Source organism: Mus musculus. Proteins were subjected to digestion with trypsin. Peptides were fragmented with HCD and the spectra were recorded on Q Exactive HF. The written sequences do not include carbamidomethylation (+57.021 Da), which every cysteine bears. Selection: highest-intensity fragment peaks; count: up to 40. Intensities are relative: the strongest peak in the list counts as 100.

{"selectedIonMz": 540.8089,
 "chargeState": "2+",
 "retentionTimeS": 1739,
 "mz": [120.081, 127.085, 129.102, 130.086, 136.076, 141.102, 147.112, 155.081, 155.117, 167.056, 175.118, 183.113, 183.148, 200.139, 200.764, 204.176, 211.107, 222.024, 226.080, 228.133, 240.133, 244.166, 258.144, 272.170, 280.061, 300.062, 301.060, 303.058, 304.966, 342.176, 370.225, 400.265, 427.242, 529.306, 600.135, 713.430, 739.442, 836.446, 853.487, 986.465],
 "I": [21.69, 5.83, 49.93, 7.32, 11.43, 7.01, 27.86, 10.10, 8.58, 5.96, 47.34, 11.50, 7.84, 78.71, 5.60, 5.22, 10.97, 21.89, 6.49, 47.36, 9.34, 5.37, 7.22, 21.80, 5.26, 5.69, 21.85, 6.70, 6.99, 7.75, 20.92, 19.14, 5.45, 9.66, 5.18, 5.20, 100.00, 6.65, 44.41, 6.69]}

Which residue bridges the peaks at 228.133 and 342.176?
Between the peaks lies a gap of 114.043, matching asparagine (N), for which the residue mass is 114.043.

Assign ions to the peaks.
y1 +R at 175.118, y2 +P at 272.170, y3 +K at 400.265, y4 +E at 529.306, y6 +PL at 739.442, y6^2 at 370.225, y7 +N at 853.487, y7^2 at 427.242, b2 +NL at 228.133, b3 +N at 342.176, b2-NH3 at 211.107, a2 at 200.139, internal EK-H2O at 240.133, internal EK at 258.144

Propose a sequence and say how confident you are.
NLNPLEKPR
Est. probability: 0.99

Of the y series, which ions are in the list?
y1, y2, y3, y4, y6 and y7.

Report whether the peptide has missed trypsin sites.
None.

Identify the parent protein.
Putative ATP-dependent RNA helicase TDRD12 (Tdrd12, Q9CWU0), residues 217 to 225.